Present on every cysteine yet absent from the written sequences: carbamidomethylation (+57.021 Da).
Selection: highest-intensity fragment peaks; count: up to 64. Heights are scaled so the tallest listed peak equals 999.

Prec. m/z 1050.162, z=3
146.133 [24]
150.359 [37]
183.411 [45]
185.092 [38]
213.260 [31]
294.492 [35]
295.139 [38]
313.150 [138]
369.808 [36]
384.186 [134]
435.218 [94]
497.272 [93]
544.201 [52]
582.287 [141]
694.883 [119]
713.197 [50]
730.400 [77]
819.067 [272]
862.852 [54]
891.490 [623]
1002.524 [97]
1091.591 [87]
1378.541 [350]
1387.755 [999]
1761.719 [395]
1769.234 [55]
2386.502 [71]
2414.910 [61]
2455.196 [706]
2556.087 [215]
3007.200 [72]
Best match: TPSSMENDSSNLDPSQAPSLAQPLVFSNSK
Match probability: 60%
Not ruled out: something unlisted (confidence 40%)
Measured neutral mass: 3147.464 Da
Interpreted peaks:
146.133 [24] <none>
150.359 [37] <none>
183.411 [45] <none>
185.092 [38] <internal-PS>
213.260 [31] <none>
294.492 [35] <none>
295.139 [38] <internal-PSQ-H2O>
313.150 [138] <internal-PSQ>
369.808 [36] <none>
384.186 [134] <internal-PSQA>
435.218 [94] <y4>
497.272 [93] <internal-PSLAQ>
544.201 [52] <none>
582.287 [141] <y5>
694.883 [119] <none>
713.197 [50] <none>
730.400 [77] <none>
819.067 [272] <none>
862.852 [54] <none>
891.490 [623] <y8>
1002.524 [97] <y9-NH3>
1091.591 [87] <none>
1378.541 [350] <b13>
1387.755 [999] <y13>
1761.719 [395] <b17>
1769.234 [55] <none>
2386.502 [71] <none>
2414.910 [61] <none>
2455.196 [706] <none>
2556.087 [215] <none>
3007.200 [72] <none>

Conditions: Organism: Mus musculus. Conditions of this sample: material: RNA pull-down eluate from differentiated neuronal cell lysate; extract: desthiobiotinylated RNA affinity purification. Digested with trypsin. Analysis was carried out on Q Exactive HF. Note that fragments of known charge are reported as if singly charged.